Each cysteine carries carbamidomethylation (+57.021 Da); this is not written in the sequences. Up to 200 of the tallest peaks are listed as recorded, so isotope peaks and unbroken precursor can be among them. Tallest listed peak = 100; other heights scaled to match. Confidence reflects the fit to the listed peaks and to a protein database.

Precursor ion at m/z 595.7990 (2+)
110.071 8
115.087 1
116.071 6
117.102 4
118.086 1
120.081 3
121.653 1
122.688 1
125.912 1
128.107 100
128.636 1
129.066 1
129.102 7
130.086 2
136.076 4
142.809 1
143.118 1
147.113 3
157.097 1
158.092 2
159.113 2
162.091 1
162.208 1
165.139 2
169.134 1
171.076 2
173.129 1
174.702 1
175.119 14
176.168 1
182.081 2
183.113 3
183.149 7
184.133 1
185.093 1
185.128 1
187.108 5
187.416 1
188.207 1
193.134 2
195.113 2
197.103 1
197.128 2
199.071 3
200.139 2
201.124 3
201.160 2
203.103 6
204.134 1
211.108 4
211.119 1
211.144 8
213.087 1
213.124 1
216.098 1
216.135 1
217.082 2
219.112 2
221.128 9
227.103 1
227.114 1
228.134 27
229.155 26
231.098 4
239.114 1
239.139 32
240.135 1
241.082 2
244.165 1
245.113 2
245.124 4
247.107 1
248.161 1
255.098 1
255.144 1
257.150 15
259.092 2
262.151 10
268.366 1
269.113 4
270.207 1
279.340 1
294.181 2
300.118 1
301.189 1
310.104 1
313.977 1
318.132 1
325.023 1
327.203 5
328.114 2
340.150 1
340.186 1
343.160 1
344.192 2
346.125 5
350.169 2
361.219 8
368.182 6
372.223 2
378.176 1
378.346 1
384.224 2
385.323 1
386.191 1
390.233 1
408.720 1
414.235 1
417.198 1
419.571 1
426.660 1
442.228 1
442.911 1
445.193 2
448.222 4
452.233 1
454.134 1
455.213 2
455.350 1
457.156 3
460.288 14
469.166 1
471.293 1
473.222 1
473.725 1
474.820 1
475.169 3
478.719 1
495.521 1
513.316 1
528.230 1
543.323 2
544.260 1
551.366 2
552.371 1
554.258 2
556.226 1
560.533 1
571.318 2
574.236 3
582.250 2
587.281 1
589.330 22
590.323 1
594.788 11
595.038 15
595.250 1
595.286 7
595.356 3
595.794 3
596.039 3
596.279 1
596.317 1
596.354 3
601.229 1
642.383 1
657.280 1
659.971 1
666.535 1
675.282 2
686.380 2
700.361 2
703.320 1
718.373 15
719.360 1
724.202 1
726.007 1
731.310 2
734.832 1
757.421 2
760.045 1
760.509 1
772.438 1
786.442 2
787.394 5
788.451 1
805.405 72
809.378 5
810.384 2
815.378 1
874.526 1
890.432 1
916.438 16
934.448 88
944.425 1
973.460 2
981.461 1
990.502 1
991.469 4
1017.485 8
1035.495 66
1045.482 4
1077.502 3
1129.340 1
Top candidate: (ac)-ITESEEVVSR
Confidence: 99%
Elemental formula: C49H83N13O21
Matched intensity: 65%
Species: Homo sapiens
Observed mass: 1189.583 Da
Order not shown by the fragments: none
Interpreted peaks: a(1) = 128.11 | y(1)-NH3 = 158.09 | int. VS-CO = 159.11 | y(1) = 175.12 | int. VS = 187.11 | int. ES-H2O = 199.07 | int. TE-CO = 203.10 | int. TE-H2O = 213.09 | int. ES = 217.08 | a(2) = 229.16 | int. TE = 231.10 | b(2)-H2O = 239.14 | int. EE-H2O = 241.08 | y(2)-NH3 = 245.12 | b(2) = 257.15 | int. EE = 259.09 | y(2) = 262.15 | int. TES-H2O = 300.12 | int. TES = 318.13 | int. ESE-H2O = 328.11 | y(3)-NH3 = 344.19 | int. ESE = 346.13 | y(3) = 361.22 | b(3)-H2O = 368.18 | b(3) = 386.19 | int. SEEV = 445.19 | b(4)-H2O = 455.21 | y(4) = 460.29 | b(4) = 473.22 | int. ESEE = 475.17 | y(5)-H2O = 571.32 | prec-NH3 2+ = 587.28 | y(5) = 589.33 | y(6)-H2O = 700.36 | a(6) = 703.32 | y(6) = 718.37 | b(6) = 731.31 | y(7)-H2O = 787.39 | y(7) = 805.41 | y(8)-H2O = 916.44 | y(8) = 934.45 | y(9)-H2O = 1017.49 | y(9) = 1035.50

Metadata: This one is from Homo sapiens. Recorded for this sample: clinical group: histologically normal; time: adult; material: urinary bladder; extract: SDS-PAGE gel protein fractionation; method: gel fractionation, LTQ Orbitrap Elite; fraction: 11. Cleavage enzyme: trypsin. Fragmentation was done with HCD.